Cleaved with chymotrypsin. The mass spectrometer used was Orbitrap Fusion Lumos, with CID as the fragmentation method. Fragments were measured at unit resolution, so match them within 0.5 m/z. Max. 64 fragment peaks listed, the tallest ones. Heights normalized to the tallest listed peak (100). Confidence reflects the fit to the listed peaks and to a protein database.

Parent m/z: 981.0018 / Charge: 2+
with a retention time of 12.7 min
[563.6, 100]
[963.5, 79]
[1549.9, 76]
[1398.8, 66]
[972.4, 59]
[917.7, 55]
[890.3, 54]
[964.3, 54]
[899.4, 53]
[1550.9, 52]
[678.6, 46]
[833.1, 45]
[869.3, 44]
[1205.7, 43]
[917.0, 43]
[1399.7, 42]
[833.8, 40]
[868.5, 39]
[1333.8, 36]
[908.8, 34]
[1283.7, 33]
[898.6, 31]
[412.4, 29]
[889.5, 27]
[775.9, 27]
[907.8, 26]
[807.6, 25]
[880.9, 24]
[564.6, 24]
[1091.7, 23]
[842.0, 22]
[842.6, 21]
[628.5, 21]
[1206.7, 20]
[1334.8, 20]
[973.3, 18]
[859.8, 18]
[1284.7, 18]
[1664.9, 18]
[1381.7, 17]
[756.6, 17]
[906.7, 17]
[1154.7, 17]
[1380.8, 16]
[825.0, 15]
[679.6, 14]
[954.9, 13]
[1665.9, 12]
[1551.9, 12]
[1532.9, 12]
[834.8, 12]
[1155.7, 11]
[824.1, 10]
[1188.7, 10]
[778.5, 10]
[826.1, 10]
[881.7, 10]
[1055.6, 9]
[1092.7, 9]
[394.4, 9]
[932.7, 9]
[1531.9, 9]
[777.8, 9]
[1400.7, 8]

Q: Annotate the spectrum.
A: {"b4-H2O": 394.4, "b4": 412.4, "y4": 563.6, "y4 iso1": 564.6, "b6": 628.5, "y5": 678.6, "y5 iso1": 679.6, "b7": 756.6, "y6": 807.6, "y14-H2O^2": 824.1, "y14^2": 833.1, "b15^2": 842.0, "y15^2": 868.5, "y7-NH3": 889.5, "b16^2": 898.6, "y7": 906.7, "y16^2": 917.0, "parent-H2O^2": 972.4, "b10": 1055.6, "y9": 1091.7, "y9 iso1": 1092.7, "b11": 1154.7, "b11 iso1": 1155.7, "y10-NH3": 1188.7, "y10": 1205.7, "y10 iso1": 1206.7, "b12": 1283.7, "b12 iso1": 1284.7, "y11": 1333.8, "y11 iso1": 1334.8, "b13-H2O": 1380.8, "b13-NH3": 1381.7, "b13": 1398.8, "b13 iso1": 1399.7, "y13-H2O": 1531.9, "y13-NH3": 1532.9, "y13": 1549.9, "y13 iso1": 1550.9, "y14": 1664.9}

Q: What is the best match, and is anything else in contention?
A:
  KPADSEKNNAVEDRKLF (confidence 99%)

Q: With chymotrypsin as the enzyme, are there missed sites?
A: Yes, 1; the enzyme did not cut after L16.

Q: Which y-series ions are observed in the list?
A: y4, y5, y6, y7, y9, y10, y11, y13, y14, y15 and y16.

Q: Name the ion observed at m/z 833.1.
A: The ion at m/z 833.1 is y14^2, corresponding to the last 14 residues (DSEKNNAVEDRKLF), charge 2+.